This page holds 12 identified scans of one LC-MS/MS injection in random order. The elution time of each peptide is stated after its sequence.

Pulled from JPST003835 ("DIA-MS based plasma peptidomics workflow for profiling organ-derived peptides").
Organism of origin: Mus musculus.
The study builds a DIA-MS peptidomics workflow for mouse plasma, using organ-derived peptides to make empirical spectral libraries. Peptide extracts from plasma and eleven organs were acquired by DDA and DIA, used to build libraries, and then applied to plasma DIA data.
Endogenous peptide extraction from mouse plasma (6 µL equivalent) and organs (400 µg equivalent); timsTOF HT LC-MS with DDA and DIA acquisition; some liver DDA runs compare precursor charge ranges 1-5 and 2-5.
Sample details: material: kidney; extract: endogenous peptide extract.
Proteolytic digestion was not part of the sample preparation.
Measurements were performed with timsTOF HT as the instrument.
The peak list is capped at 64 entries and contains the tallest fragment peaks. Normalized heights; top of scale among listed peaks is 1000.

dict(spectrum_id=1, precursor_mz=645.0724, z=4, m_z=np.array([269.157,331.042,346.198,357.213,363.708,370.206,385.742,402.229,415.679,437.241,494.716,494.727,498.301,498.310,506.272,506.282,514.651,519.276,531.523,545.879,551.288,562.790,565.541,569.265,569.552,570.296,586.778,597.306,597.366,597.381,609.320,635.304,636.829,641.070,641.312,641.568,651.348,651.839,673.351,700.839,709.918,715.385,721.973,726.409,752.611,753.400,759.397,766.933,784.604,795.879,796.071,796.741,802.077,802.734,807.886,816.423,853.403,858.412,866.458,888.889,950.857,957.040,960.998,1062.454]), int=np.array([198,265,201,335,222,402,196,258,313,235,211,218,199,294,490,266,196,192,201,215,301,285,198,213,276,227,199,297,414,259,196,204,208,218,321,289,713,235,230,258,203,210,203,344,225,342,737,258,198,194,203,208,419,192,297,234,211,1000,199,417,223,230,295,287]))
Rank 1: (ac)-MENNKTSVDSKSINNFEVKTIH
Chance of being right: 99%
Peaks accounted for: 269.157 = y2; 357.213 = internal EVK; 363.708 = y6^2; 370.206 = y3; 437.241 = y7^2; 498.301 = y4; 506.272 = y13^3; 551.288 = y9^2; 597.366 = y5; 651.348 = y11^2; 715.385 = y12^2; 726.409 = y6; 795.879 = b14^2; 802.077 = y21^3; 816.423 = y14^2
Elution time: 22.7 minutes

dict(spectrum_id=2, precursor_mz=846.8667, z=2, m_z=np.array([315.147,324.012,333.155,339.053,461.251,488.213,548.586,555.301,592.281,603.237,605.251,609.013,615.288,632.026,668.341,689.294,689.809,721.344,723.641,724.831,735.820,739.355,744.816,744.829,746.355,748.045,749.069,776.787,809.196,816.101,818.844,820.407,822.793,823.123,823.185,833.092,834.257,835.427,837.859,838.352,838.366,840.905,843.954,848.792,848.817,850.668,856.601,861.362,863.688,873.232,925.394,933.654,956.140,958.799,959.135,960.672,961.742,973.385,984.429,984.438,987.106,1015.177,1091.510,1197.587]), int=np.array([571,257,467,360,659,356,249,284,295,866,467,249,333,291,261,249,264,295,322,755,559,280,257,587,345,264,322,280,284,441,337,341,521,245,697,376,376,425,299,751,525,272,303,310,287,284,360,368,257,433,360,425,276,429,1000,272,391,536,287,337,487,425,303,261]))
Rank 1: (ac)-SDSRDPASDQMKQW
Chance of being right: 99%
Peaks accounted for: 315.147 = y2-H2O; 333.155 = y2; 461.251 = y3; 488.213 = b4; 603.237 = b5; 724.831 = y12^2; 735.820 = b13-H2O^2; 744.829 = b13^2; 837.859 = parent-H2O^2; 838.352 = parent-NH3^2; 838.366 = parent-H2O^2+i; 973.385 = b9
Elution time: 17.9 minutes

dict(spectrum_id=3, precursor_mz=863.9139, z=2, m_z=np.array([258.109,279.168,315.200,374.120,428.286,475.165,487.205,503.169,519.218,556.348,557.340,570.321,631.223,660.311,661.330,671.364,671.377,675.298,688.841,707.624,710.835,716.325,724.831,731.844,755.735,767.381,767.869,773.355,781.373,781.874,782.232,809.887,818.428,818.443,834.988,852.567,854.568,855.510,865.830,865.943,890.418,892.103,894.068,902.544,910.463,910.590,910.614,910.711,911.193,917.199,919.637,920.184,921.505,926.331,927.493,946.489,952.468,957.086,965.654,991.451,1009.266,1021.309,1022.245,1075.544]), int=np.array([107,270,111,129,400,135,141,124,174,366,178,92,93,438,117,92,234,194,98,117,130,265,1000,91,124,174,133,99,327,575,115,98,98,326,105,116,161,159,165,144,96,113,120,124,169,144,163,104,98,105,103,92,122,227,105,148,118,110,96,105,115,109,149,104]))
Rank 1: VSKIQDFQEDEELF
Chance of being right: 99%
Peaks accounted for: 279.168 = y2; 315.200 = b3; 374.120 = internal EDE; 428.286 = b4; 487.205 = internal DEEL; 519.218 = internal QDFQ; 556.348 = b5; 660.311 = b11^2; 671.377 = b6; 716.325 = b12-NH3^2; 724.831 = b12^2; 781.373 = b13^2; 781.874 = b13^2+i; 818.443 = b7; 946.489 = b8; 1075.544 = b9
Elution time: 33.1 minutes

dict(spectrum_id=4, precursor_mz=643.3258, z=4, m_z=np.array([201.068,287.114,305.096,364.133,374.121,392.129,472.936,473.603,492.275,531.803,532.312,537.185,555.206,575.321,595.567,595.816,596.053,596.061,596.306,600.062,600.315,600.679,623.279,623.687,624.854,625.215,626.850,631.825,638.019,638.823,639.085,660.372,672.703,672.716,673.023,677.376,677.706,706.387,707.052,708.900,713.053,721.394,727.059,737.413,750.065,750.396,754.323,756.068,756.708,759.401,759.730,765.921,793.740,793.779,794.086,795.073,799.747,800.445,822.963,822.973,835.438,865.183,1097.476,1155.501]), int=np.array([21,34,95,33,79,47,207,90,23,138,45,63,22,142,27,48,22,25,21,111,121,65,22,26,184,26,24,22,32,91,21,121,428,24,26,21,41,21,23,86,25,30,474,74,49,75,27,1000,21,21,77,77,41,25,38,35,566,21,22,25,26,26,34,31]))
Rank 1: (ac)-MMSYSERLGGPAVSPLPVRGRHM
Chance of being right: 99%
Peaks accounted for: 287.114 = y2; 305.096 = b2; 364.133 = a3; 374.121 = b3-H2O; 392.129 = b3; 472.936 = y13^3; 531.803 = y9^2; 537.185 = b4-H2O; 575.321 = y10^2; 600.062 = y22^4; 600.315 = y22^4+i; 600.679 = y17^3; 624.854 = y11^2; 638.823 = parent-H2O^4; 660.372 = y12^2; 672.703 = y19^3; 708.900 = y13^2; 727.059 = y20^3; 737.413 = y14^2; 756.068 = y21^3; 765.921 = y15^2; 799.747 = y22^3; 835.438 = y7-NH3; 1097.476 = b9
Elution time: 32.0 minutes

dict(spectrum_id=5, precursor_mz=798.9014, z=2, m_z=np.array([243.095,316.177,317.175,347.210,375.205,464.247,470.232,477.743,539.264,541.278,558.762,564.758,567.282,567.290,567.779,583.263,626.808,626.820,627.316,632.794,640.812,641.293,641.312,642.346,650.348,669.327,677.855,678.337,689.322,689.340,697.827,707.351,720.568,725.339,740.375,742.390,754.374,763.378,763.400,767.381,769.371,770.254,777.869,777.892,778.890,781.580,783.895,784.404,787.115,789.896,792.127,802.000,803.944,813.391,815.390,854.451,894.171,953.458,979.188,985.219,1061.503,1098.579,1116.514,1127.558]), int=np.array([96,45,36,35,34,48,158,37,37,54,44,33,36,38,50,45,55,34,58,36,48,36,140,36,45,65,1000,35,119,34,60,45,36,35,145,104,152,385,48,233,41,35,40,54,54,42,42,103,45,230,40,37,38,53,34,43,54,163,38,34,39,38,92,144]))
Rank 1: (ac)-AEARASRWYFGGLA
Chance of being right: 99%
Peaks accounted for: 243.095 = b2; 375.205 = internal FGGL; 464.247 = y5; 470.232 = b4; 541.278 = b5; 558.762 = b9-NH3^2; 567.282 = b9^2; 567.779 = b9^2+i; 627.316 = y6; 640.812 = b10^2; 642.346 = y11^2; 669.327 = b11^2; 677.855 = y12^2; 689.322 = b12-NH3^2; 697.827 = b12^2; 742.390 = y13^2; 754.374 = b13^2; 767.381 = b7-NH3; 784.404 = b7; 789.896 = parent-H2O^2; 813.391 = y7; 953.458 = b8-NH3; 1116.514 = b9-NH3; 1127.558 = y10
Elution time: 36.1 minutes

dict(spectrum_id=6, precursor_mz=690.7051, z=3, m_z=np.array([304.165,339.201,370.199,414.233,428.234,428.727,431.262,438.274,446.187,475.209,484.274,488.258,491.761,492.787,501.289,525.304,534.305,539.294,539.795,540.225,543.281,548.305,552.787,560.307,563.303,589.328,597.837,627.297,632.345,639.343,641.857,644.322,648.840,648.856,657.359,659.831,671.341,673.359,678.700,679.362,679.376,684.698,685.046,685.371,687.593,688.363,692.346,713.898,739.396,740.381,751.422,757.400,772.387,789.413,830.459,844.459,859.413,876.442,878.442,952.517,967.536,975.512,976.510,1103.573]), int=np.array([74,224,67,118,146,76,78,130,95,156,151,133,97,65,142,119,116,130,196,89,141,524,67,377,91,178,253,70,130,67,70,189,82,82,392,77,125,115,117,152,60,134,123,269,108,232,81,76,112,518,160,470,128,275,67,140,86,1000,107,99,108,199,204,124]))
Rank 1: QQKQMIPLQVSTQEKNGL
Chance of being right: 99%
Peaks accounted for: 339.201 = internal PLQ; 370.199 = b6-H2O^2; 414.233 = y4-NH3; 431.262 = y4; 438.274 = internal PLQV; 446.187 = internal STQE; 484.274 = b8^2; 488.258 = y9^2; 501.289 = internal KQMI; 525.304 = internal PLQVS; 539.294 = b9-H2O^2; 539.795 = b9-NH3^2; 543.281 = y5-NH3; 548.305 = b9^2; 560.307 = y5; 589.328 = b10-NH3^2; 597.837 = b10^2; 627.297 = b5-NH3; 632.345 = b11-H2O^2; 644.322 = b5; 648.840 = y12-NH3^2; 657.359 = y12^2; 671.341 = y6-NH3; 684.698 = parent-H2O^3; 688.363 = y6; 713.898 = y13^2; 739.396 = b6-H2O; 740.381 = b6-NH3; 757.400 = b6; 772.387 = y7-NH3; 789.413 = y7; 859.413 = y8-NH3; 876.442 = y8; 967.536 = b8; 975.512 = y9; 976.510 = y9+i; 1103.573 = y10
Elution time: 26.2 minutes

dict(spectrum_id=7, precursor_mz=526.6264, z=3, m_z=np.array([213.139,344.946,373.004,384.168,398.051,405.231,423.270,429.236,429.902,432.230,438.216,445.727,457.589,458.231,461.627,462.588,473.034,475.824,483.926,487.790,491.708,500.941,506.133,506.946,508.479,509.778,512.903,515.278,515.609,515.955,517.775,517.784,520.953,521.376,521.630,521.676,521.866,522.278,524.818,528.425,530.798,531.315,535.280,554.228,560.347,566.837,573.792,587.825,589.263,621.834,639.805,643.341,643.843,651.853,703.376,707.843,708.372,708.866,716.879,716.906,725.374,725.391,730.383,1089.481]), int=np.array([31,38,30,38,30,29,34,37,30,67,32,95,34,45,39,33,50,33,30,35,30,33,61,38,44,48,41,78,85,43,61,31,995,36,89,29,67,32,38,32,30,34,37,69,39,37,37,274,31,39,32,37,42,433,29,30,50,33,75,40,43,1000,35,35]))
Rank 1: KFQNSERKKAWR
Chance of being right: 99%
Peaks accounted for: 432.230 = y3; 445.727 = b7^2; 483.926 = y11^3; 509.778 = b8^2; 520.953 = parent-NH3^3; 530.798 = y8^2; 587.825 = y9^2; 643.341 = y10-NH3^2; 643.843 = y10-NH3^2+i; 651.853 = y10^2; 716.879 = y11-NH3^2; 725.391 = y11^2
Elution time: 5.0 minutes

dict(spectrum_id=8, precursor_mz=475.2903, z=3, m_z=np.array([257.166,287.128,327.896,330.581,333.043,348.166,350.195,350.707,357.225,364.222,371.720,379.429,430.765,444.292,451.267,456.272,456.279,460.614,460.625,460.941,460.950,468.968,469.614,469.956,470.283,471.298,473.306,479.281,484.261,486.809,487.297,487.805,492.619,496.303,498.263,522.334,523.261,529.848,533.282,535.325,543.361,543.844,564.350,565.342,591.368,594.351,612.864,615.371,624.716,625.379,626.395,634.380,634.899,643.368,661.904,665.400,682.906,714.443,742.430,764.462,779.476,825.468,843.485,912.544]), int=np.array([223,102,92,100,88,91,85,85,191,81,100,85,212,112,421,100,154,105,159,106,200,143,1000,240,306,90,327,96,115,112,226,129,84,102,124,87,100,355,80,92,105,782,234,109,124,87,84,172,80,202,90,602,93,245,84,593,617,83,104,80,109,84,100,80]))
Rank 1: RSLRFVTLLYR
Chance of being right: 99%
Peaks accounted for: 257.166 = b4^2; 357.225 = b3; 371.720 = b6-NH3^2; 430.765 = b7^2; 451.267 = y3; 456.272 = y7^2; 469.614 = parent-NH3^3; 487.297 = b8^2; 496.303 = b4-NH3; 535.325 = b9-NH3^2; 543.844 = b9^2; 564.350 = y4; 625.379 = b10^2; 634.380 = y10^2; 643.368 = b5-NH3; 665.400 = y5; 742.430 = b6-NH3; 764.462 = y6; 843.485 = b7-NH3
Elution time: 28.1 minutes

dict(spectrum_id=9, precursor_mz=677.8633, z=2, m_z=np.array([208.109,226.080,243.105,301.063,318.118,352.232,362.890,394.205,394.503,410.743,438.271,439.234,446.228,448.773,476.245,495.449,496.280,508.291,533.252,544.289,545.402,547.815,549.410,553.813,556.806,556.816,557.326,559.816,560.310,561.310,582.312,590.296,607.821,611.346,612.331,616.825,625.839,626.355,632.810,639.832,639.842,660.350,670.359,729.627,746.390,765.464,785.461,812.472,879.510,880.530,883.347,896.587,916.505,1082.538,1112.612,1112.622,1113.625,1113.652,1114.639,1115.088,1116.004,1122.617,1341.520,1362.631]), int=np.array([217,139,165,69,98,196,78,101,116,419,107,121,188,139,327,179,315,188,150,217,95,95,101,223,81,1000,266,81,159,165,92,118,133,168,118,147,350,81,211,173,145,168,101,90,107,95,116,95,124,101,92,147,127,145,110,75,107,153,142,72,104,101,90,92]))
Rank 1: NQPVGLRGGGGKQS
Chance of being right: 99%
Peaks accounted for: 226.080 = b2-NH3; 243.105 = b2; 439.234 = b4; 476.245 = y5; 508.291 = y11^2; 547.815 = y12-H2O^2; 556.816 = y12^2; 561.310 = b12^2; 590.296 = y7; 612.331 = y13-NH3^2; 616.825 = b13-NH3^2; 746.390 = y8; 916.505 = y10; 1112.622 = y12
Elution time: 6.3 minutes

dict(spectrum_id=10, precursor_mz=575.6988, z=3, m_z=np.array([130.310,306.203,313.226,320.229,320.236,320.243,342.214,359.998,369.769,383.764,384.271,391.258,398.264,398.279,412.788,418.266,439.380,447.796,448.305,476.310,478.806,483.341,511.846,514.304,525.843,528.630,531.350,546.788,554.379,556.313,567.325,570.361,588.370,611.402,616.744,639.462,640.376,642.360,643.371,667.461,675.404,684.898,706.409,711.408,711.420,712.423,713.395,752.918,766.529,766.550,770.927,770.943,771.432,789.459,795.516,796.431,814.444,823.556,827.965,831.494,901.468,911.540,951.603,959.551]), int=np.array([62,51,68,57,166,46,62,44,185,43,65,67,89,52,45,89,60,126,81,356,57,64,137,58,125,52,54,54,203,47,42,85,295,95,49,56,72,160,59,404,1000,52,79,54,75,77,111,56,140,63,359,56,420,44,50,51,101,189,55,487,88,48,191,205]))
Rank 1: VKRVAIVGAGVSGLASIK
Chance of being right: 99%
Peaks accounted for: 384.271 = b3; 418.266 = y4; 447.796 = b9^2; 476.310 = b10^2; 483.341 = b4; 525.843 = b11^2; 531.350 = y5; 554.379 = b5; 570.361 = y6-H2O; 588.370 = y6; 667.461 = b6; 675.404 = y7; 766.529 = b7; 823.556 = b8; 831.494 = y9; 951.603 = b10; 959.551 = y11
Apparently also in the isolation window: ALEQRILSTAQRPLE (3+, m/z 575.66): 642.360 = y5; 711.420 = b6; 713.395 = y6; 814.444 = y7; 901.468 = y8
Elution time: 25.4 minutes

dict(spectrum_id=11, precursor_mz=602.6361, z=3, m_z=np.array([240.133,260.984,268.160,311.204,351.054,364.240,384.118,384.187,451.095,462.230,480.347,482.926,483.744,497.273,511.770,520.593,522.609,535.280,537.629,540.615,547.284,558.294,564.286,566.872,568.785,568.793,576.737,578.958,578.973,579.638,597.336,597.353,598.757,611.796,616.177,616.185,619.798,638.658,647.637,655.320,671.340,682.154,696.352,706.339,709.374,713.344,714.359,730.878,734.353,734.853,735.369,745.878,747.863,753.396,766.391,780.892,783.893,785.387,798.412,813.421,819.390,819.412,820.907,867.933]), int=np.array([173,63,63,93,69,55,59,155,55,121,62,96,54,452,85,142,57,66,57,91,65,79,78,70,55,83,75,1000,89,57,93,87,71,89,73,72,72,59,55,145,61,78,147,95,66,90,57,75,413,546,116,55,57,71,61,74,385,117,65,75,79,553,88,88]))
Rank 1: APAVGQFWHVTDLHLD
Chance of being right: 99%
Peaks accounted for: 240.133 = b3; 384.187 = y3; 497.273 = y4; 547.284 = b10^2; 578.958 = y15^3; 655.320 = b12^2; 671.340 = b7; 713.344 = y6; 734.353 = y12^2; 734.853 = y12^2+i; 783.893 = y13^2; 819.412 = y14^2; 867.933 = y15^2
Elution time: 39.9 minutes

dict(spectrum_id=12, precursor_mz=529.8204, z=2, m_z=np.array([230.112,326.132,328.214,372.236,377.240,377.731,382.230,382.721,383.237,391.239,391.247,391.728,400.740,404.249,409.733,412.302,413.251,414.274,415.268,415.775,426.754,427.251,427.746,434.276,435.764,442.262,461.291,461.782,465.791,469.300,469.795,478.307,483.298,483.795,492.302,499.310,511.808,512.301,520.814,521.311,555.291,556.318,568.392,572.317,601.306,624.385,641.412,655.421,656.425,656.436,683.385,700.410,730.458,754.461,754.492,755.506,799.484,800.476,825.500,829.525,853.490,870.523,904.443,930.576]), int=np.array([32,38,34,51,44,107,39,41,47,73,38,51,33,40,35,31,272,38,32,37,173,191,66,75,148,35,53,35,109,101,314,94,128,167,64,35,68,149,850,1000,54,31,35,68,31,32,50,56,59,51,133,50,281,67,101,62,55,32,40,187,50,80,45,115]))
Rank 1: QTVSRKVALG
Chance of being right: 99%
Peaks accounted for: 230.112 = b2; 372.236 = internal SRK; 391.239 = b7-H2O^2; 391.728 = b7-NH3^2; 415.268 = y8^2; 426.754 = b8-H2O^2; 427.251 = b8-NH3^2; 435.764 = b8^2; 465.791 = y9^2; 483.298 = b9-H2O^2; 483.795 = b9-NH3^2; 492.302 = b9^2; 520.814 = parent-H2O^2; 521.311 = parent-NH3^2; 555.291 = b5-NH3; 572.317 = b5; 683.385 = b6-NH3; 700.410 = b6; 730.458 = y7; 799.484 = b7; 829.525 = y8; 853.490 = b8-NH3; 870.523 = b8; 930.576 = y9
Elution time: 8.7 minutes